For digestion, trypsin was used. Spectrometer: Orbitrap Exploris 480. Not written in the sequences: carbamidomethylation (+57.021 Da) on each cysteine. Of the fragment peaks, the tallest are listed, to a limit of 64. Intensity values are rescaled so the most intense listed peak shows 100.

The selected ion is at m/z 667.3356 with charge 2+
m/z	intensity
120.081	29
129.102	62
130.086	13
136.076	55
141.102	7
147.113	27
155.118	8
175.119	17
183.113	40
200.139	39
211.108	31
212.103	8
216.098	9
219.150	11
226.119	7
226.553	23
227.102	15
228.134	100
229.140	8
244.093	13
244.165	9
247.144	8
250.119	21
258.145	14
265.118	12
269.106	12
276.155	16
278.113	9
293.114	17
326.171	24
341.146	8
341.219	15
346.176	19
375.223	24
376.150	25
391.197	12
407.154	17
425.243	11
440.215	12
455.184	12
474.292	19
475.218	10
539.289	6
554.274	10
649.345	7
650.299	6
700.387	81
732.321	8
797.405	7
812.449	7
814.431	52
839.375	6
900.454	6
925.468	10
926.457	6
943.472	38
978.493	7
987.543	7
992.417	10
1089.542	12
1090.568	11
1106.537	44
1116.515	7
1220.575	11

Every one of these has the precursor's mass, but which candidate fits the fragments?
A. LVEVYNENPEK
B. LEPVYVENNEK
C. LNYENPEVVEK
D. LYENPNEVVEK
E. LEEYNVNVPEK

C, that is, LNYENPEVVEK. b and y ions with a match: 3 for A, 3 for B, 11 for C, 6 for D and 3 for E.

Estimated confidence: high, 99%
Assignments: 228.134: b2+ | 700.387: y6+ | 129.102: y1-H2O+ | 136.076: imm. Y | 814.431: y7+ | 1106.537: y9+ | 200.139: a2+ | 943.472: y8+ | 211.108: b2-NH3+ | 147.113: y1+ | 326.171: PEV internal | 375.223: y3+ | 250.119: NY-CO internal | 474.292: y4+ | 407.154: NYE internal | 293.114: YE internal | 276.155: y2+ | 227.102: PE internal | 258.145: y2-H2O+ | 130.086: y1-NH3+ | 244.093: EN internal | 440.215: NPEV internal | 391.197: b3+ | 265.118: YE-CO internal | 1220.575: y10+ | 925.468: y8-H2O+ | 278.113: NY internal | 216.098: EN-CO internal | 212.103: NP internal | 341.146: ENP internal | 797.405: y7-NH3+